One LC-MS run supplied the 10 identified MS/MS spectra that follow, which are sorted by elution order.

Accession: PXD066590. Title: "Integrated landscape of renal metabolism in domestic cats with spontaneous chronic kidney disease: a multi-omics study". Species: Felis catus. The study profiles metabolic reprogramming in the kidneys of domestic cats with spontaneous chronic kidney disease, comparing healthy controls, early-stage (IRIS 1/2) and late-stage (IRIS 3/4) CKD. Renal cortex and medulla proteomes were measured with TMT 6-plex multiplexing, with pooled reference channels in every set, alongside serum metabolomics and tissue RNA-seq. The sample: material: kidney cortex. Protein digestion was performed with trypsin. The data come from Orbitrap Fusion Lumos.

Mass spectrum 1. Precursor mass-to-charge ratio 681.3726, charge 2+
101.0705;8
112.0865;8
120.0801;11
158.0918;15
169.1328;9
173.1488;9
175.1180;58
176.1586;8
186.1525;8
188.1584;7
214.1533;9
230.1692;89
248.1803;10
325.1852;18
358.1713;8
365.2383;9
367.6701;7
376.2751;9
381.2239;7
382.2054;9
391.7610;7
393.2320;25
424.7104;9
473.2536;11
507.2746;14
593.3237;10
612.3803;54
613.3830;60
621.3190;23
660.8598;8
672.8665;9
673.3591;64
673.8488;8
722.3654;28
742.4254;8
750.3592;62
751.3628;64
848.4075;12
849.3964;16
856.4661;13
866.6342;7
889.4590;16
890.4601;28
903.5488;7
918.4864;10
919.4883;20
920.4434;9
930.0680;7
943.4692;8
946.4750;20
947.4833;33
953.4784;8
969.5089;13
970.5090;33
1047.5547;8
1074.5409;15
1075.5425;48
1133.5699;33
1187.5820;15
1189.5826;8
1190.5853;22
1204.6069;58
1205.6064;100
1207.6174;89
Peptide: (tmt)-YNNEPVQIR [confident, 99%]
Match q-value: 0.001
Annotation:
mz,ion
175.1180,y(1)
612.3803,y(5)
969.5089,y(8)
393.2320,b(1)
507.2746,b(2)
621.3190,b(3)
750.3592,b(4)
946.4750,b(6)
1074.5409,b(7)
158.0918,y(1)-17
365.2383,a(1)
593.3237,a(3)
722.3654,a(4)
918.4864,a(6)
325.1852,PVQ internal
101.0705,imm. Q
112.0865,imm. R-17
230.1692,intact tag

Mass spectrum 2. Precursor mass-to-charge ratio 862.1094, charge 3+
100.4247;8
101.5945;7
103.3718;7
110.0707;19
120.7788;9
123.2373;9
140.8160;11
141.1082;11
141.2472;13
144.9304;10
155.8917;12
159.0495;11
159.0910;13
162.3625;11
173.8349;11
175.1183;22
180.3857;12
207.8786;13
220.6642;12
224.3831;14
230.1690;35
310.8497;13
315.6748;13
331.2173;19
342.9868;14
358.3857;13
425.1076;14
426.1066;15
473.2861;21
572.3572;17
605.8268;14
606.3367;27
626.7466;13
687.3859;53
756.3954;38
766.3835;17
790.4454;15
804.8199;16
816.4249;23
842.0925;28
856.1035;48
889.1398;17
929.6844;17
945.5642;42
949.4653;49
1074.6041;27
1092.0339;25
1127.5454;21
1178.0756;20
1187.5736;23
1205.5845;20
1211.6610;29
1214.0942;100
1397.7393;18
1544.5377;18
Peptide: (tmt)-TAGIDEQENWHEGK(tmt)ENIR [confident, 99%]
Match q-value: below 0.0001
Annotation:
mz,ion
175.1183,y(1)
945.5642,y(6)
473.2861,y(6)(2+)
1074.6041,y(7)
1211.6610,y(8)
606.3367,y(8)(2+)
1397.7393,y(9)
756.3954,y(10)(2+)
949.4653,y(13)(2+)
1127.5454,y(17)(2+)
331.2173,b(1)
572.3572,b(4)
687.3859,b(5)
816.4249,b(6)
1187.5736,b(9)
1092.0339,b(15)(2+)
1205.5845,b(17)(2+)
856.1035,p-18(3+)
110.0707,imm. H
159.0910,imm. W
230.1690,intact tag

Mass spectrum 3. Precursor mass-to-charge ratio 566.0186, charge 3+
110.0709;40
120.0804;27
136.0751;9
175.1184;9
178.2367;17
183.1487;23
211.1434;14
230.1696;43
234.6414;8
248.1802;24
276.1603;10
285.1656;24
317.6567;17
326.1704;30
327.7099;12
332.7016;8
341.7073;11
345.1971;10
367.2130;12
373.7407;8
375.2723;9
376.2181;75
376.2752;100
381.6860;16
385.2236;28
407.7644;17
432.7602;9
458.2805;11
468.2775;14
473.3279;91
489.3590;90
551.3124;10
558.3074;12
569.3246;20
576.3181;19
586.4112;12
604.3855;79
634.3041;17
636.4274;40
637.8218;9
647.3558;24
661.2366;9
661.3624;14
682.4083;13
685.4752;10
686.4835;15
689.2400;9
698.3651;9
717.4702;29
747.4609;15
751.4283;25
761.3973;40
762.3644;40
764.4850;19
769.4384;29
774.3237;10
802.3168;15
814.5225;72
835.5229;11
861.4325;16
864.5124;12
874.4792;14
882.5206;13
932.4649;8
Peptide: (tmt)-THTISLPIDLK(tmt) [confident, 99%]
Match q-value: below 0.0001
Annotation:
mz,ion
376.2752,y(1)
489.3590,y(2)
604.3855,y(3)
717.4702,y(4)
814.5225,y(5)
407.7644,y(5)(2+)
468.2775,b(2)
234.6414,b(2)(2+)
569.3246,b(3)
285.1656,b(3)(2+)
682.4083,b(4)
341.7073,b(4)(2+)
769.4384,b(5)
385.2236,b(5)(2+)
882.5206,b(6)
551.3124,b(3)-18
276.1603,b(3)-18(2+)
332.7016,b(4)-18(2+)
751.4283,b(5)-18
376.2181,b(5)-18(2+)
864.5124,b(6)-18
432.7602,b(6)-18(2+)
183.1487,LP-28 internal
211.1434,LP internal
326.1704,PID internal
110.0709,imm. H
230.1696,intact tag

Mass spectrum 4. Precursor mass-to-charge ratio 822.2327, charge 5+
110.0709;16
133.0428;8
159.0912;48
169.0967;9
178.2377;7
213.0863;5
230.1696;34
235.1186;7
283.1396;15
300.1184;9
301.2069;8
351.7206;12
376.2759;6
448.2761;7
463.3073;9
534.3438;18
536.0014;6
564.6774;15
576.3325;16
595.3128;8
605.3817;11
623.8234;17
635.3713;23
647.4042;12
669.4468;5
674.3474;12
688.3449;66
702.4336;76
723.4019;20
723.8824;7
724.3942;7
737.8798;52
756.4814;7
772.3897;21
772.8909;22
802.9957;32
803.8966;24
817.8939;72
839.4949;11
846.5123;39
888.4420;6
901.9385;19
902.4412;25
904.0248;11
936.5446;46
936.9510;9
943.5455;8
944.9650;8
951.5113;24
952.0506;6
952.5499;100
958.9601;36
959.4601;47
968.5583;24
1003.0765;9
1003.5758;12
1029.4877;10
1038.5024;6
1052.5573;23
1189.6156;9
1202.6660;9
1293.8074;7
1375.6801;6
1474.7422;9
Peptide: (tmt)-AFQFVETHGEVC(cam)PANWTPDSPTIK(tmt)PHPAASK(tmt) [confident, 99%]
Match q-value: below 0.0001
Annotation:
mz,ion
376.2759,y(1)
463.3073,y(2)
534.3438,y(3)
605.3817,y(4)
702.4336,y(5)
351.7206,y(5)(2+)
839.4949,y(6)
936.5446,y(7)
1293.8074,y(8)
647.4042,y(8)(2+)
802.9957,y(11)(2+)
846.5123,y(12)(2+)
564.6774,y(12)(3+)
904.0248,y(13)(2+)
952.5499,y(14)(2+)
635.3713,y(14)(3+)
1003.0765,y(15)(2+)
301.2069,b(1)
448.2761,b(2)
576.3325,b(3)
723.4019,b(4)
951.5113,b(6)
1052.5573,b(7)
1189.6156,b(8)
595.3128,b(8)(2+)
623.8234,b(9)(2+)
1375.6801,b(10)
688.3449,b(10)(2+)
1474.7422,b(11)
737.8798,b(11)(2+)
817.8939,b(12)(2+)
901.9385,b(14)(2+)
958.9601,b(15)(2+)
943.5455,y(14)-18(2+)
169.0967,PA internal
213.0863,PD internal
235.1186,PH internal
283.1396,PAN internal
300.1184,PDS internal
669.4468,PTIK(tmt) internal
110.0709,imm. H
133.0428,imm. C(cam)
159.0912,imm. W
230.1696,intact tag
902.4412,b(14)(2+) 13C
959.4601,b(15)(2+) 13C
1003.5758,y(15)(2+) 13C

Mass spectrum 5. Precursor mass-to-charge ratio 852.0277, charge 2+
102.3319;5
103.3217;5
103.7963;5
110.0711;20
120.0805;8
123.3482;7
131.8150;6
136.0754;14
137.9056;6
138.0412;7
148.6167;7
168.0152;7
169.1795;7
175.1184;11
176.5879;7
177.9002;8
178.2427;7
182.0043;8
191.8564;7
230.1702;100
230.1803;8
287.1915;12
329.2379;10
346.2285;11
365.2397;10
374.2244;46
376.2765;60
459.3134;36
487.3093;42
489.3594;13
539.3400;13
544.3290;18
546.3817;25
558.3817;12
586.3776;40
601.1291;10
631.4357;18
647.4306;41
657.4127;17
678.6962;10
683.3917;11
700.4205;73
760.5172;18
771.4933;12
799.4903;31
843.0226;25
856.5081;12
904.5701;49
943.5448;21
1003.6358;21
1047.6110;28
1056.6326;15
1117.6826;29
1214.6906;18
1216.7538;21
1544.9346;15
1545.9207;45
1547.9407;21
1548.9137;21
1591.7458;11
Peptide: (tmt)-GSIVNVGSITGLK(tmt) [confident, 99%]
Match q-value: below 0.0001
Annotation:
mz,ion
376.2765,y(1)
489.3594,y(2)
546.3817,y(3)
647.4306,y(4)
760.5172,y(5)
904.5701,y(7)
1003.6358,y(8)
1117.6826,y(9)
1216.7538,y(10)
287.1915,b(1)
374.2244,b(2)
487.3093,b(3)
586.3776,b(4)
700.4205,b(5)
799.4903,b(6)
856.5081,b(7)
943.5448,b(8)
1056.6326,b(9)
1214.6906,b(11)
683.3917,b(5)-17
346.2285,a(2)
459.3134,a(3)
558.3817,a(4)
771.4933,a(6)
843.0226,p-18(2+)
230.1702,intact tag
Likely also present: (tmt)-VNTIPGFDGVVK(tmt) [z=2] - b(3) 544.3290, y(4) 631.4357, b(4) 657.4127, y(8) 1047.6110

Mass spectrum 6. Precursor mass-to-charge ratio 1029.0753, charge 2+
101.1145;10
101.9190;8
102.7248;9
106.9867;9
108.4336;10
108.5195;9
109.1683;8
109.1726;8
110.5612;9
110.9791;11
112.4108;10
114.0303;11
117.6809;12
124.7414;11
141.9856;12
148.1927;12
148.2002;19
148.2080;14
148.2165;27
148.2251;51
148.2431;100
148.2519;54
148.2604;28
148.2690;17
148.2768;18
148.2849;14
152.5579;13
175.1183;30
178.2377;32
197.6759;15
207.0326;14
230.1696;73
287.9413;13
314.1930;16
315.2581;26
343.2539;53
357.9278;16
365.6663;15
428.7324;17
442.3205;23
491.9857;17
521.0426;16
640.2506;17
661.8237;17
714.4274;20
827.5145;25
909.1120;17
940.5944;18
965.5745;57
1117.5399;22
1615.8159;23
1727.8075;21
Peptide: (tmt)-LVSANLITVQNEELER [probable, 90%]
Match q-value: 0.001
Annotation:
mz,ion
175.1183,y(1)
1117.5399,y(9)
1615.8159,y(14)
343.2539,b(1)
442.3205,b(2)
714.4274,b(5)
827.5145,b(6)
940.5944,b(7)
315.2581,a(1)
230.1696,intact tag

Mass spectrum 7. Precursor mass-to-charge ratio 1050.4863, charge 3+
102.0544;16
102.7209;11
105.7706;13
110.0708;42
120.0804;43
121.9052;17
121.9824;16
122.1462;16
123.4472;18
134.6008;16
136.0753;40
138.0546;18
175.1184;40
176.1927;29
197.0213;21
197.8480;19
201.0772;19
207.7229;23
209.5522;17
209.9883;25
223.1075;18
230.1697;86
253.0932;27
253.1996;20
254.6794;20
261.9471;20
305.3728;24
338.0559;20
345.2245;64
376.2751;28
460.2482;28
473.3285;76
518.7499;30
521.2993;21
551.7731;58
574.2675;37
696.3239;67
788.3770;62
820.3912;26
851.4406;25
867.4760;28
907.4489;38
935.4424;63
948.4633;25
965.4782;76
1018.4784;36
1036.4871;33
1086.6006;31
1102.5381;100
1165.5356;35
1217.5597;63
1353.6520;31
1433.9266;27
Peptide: (tmt)-GWEEGFTEEGASYFIDHNQQTTAFR [probable, 90%]
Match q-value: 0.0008
Annotation:
mz,ion
175.1184,y(1)
851.4406,y(7)
965.4782,y(8)
1102.5381,y(9)
551.7731,y(9)(2+)
1217.5597,y(10)
788.3770,b(5)
935.4424,b(6)
1036.4871,b(7)
1165.5356,b(8)
1018.4784,b(7)-18
907.4489,a(6)
253.0932,DH internal
102.0544,imm. E
110.0708,imm. H
120.0804,imm. F
136.0753,imm. Y
230.1697,intact tag

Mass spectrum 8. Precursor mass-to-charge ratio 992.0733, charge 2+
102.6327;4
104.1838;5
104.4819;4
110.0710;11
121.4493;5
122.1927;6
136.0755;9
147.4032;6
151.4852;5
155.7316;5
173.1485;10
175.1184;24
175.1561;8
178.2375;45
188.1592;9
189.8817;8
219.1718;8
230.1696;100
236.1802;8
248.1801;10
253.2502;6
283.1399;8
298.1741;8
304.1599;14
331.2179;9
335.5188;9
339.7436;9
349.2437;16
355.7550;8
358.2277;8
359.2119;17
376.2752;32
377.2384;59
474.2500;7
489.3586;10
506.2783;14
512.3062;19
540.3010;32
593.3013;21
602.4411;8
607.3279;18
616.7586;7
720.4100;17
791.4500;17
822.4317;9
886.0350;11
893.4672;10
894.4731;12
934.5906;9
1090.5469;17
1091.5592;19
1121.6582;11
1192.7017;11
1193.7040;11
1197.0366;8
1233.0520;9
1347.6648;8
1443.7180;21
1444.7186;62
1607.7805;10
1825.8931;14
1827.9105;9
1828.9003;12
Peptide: (tmt)-EFTLAASTTETLLK(tmt) [confident, 99%]
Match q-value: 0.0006
Annotation:
mz,ion
376.2752,y(1)
489.3586,y(2)
602.4411,y(3)
1121.6582,y(8)
1192.7017,y(9)
359.2119,b(1)
506.2783,b(2)
607.3279,b(3)
720.4100,b(4)
791.4500,b(5)
331.2179,a(1)
230.1696,intact tag
1193.7040,y(9) 13C

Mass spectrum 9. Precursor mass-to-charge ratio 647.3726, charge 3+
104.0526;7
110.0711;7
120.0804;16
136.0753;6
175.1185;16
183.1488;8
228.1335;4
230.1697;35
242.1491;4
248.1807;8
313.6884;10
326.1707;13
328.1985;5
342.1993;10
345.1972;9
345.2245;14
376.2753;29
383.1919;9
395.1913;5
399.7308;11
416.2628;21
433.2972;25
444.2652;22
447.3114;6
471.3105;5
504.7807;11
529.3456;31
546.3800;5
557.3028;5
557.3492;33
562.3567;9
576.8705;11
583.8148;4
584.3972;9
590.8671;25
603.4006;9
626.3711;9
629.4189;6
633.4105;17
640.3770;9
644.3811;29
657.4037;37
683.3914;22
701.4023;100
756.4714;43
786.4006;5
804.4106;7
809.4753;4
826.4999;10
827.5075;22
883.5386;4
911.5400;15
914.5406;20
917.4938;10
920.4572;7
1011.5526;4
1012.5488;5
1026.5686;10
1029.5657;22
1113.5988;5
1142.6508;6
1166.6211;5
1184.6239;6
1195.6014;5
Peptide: (tmt)-DVLSGPLDSAVQLAGLR [confident, 99%]
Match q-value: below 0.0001
Annotation:
mz,ion
175.1185,y(1)
345.2245,y(3)
416.2628,y(4)
529.3456,y(5)
657.4037,y(6)
756.4714,y(7)
827.5075,y(8)
914.5406,y(9)
1029.5657,y(10)
1142.6508,y(11)
345.1972,b(1)
444.2652,b(2)
557.3492,b(3)
644.3811,b(4)
701.4023,b(5)
911.5400,b(7)
1026.5686,b(8)
1113.5988,b(9)
328.1985,y(3)-17
640.3770,y(6)-17
1011.5526,y(10)-18
1012.5488,y(10)-17
626.3711,b(4)-18
683.3914,b(5)-18
1166.6211,b(10)-18
883.5386,a(7)
228.1335,VQ internal
242.1491,QL internal
326.1707,PLD internal
383.1919,GPLD internal
230.1697,intact tag

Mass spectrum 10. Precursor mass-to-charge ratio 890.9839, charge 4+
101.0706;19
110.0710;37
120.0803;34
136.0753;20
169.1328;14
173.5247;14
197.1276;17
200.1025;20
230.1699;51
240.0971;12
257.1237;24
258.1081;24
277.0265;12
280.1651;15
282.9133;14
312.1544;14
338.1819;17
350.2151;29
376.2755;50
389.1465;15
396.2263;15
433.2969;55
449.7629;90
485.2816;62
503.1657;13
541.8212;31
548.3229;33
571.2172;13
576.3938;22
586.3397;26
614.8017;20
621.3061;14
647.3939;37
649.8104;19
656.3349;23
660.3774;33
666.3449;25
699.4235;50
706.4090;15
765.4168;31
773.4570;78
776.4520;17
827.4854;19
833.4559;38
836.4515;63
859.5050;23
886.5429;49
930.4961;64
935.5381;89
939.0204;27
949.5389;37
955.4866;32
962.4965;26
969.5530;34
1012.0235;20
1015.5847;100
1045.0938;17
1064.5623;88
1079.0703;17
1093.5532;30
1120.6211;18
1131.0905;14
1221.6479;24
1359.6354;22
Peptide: (tmt)-TSPAIQAAIDLTAGAAGGTAC(cam)VLTGQPFDTVK(tmt) [probable, 90%]
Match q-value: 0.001
Annotation:
mz,ion
376.2755,y(1)
576.3938,y(3)
935.5381,y(6)
1120.6211,y(8)
586.3397,b(4)
699.4235,b(5)
827.4854,b(6)
969.5530,b(8)
101.0706,imm. Q
120.0803,imm. F
230.1699,intact tag
Likely also present: (tmt)-TIESILEPVAQQISHLVIMHEEGEVDGK(tmt) [z=4] - y(2) 433.2969, y(3) 548.3229, y(4) 647.3939, b(4) 660.3774, b(5) 773.4570, y(6) 833.4559, b(6) 886.5429, y(7) 962.4965, b(7) 1015.5847, y(10) 1359.6354